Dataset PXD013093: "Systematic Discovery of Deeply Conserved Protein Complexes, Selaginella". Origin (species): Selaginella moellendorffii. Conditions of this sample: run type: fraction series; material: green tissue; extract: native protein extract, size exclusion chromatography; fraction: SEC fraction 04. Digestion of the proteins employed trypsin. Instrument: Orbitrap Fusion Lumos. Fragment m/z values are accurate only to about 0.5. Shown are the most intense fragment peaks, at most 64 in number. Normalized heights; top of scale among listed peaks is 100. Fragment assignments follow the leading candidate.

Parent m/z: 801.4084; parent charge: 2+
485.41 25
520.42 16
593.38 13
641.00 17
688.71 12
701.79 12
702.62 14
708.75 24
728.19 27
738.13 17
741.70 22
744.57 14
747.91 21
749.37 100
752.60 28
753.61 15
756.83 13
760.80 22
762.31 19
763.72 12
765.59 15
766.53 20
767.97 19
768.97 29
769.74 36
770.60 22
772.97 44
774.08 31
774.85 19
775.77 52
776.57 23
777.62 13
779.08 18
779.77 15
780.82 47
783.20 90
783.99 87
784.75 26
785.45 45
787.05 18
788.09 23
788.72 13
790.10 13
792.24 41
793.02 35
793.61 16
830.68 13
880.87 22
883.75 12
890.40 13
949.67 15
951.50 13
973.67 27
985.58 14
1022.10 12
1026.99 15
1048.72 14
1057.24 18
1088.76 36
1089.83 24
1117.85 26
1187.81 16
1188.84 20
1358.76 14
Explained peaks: 485.41 (y5); 792.24 (precursor-H2O(2+)); 830.68 (b9); 973.67 (y11); 1088.76 (y12); 1089.83 (y12 isotope); 1117.85 (b12); 1187.81 (y13); 1358.76 (b15)
First choice: ITTVVDGGSATDPGSPK
Confidence in the match: fairly high, 90%
Modified residues: none
Molecular formula: C67H112N18O27
Calculated monoisotopic mass: 1600.7944 Da
Share of listed intensity explained: 14%
Bonds covered: 6 of 16
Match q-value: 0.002
Organism: Selaginella moellendorffii